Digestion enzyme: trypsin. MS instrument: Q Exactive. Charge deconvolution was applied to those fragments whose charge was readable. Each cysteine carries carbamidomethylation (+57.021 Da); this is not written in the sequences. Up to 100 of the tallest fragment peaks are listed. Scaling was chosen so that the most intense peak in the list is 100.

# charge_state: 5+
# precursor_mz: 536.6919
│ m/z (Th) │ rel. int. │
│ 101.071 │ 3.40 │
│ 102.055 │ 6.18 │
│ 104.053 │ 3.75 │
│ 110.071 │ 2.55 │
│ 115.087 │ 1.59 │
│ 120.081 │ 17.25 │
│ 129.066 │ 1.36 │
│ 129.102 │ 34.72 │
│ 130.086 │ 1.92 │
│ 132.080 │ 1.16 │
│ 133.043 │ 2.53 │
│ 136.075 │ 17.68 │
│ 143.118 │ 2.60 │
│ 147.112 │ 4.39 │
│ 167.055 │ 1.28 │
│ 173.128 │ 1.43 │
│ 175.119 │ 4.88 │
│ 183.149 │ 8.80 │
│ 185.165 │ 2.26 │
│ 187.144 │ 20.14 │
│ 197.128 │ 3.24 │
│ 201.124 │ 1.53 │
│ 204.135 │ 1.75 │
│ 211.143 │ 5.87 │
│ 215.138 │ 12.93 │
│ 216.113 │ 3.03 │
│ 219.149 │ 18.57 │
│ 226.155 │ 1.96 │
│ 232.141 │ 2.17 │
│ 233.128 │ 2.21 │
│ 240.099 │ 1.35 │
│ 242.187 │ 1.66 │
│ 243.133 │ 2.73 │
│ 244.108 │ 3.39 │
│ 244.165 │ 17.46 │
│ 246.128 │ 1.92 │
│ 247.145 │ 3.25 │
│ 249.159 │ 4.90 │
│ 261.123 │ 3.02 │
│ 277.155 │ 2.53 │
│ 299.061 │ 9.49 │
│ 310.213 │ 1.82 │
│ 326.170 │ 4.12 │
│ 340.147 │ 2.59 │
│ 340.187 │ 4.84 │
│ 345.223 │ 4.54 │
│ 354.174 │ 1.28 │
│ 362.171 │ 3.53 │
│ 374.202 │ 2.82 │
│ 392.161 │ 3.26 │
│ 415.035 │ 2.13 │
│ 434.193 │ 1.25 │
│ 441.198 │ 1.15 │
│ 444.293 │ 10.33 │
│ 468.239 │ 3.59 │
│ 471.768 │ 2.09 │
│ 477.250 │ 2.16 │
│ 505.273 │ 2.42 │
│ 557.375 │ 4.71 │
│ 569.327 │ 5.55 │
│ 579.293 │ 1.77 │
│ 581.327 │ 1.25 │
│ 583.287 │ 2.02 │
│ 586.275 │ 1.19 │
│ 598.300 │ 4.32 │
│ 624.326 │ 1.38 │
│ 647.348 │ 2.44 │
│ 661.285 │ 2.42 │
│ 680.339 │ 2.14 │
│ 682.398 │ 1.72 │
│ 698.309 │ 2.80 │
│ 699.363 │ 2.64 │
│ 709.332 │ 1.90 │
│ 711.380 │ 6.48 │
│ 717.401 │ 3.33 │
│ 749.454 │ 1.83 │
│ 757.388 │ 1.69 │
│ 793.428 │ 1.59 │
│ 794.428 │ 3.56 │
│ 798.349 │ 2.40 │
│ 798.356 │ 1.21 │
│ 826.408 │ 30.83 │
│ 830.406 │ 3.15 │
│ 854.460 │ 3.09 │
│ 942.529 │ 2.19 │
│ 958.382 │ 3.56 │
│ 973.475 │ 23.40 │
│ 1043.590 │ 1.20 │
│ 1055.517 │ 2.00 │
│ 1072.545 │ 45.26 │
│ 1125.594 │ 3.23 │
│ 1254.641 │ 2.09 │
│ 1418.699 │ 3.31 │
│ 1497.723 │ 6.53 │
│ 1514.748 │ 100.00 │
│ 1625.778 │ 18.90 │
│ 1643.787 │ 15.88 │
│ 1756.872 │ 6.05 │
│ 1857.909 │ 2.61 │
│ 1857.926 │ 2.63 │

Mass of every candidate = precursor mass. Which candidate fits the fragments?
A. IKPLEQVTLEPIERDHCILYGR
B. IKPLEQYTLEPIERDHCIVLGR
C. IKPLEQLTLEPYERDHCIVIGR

Option C. b and y ions matched to peaks: 3 for A, 10 for B and 14 for C.

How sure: 0.99
Peak identities:
| m/z | ion |
|---|---|
| 1514.748 | y12 |
| 1625.778 | y13-H2O |
| 136.075 | immonium Y |
| 1643.787 | y13 |
| 444.293 | y4 |
| 1497.723 | y12-NH3 |
| 102.055 | immonium E |
| 1756.872 | y14 |
| 175.119 | y1 |
| 340.187 | PLE internal |
| 557.375 | y5 |
| 345.223 | y3 |
| 101.071 | immonium Q |
| 717.401 | y6 |
| 1125.594 | y9 |
| 854.460 | y7 |
| 1857.926 | y15 |
| 110.071 | immonium H |
| 133.043 | immonium C(cam) |
| 798.349 | PYERDH internal |
| 232.141 | y2 |
| 1254.641 | y10 |
| 242.187 | b2 |
| 581.327 | PLEQL internal |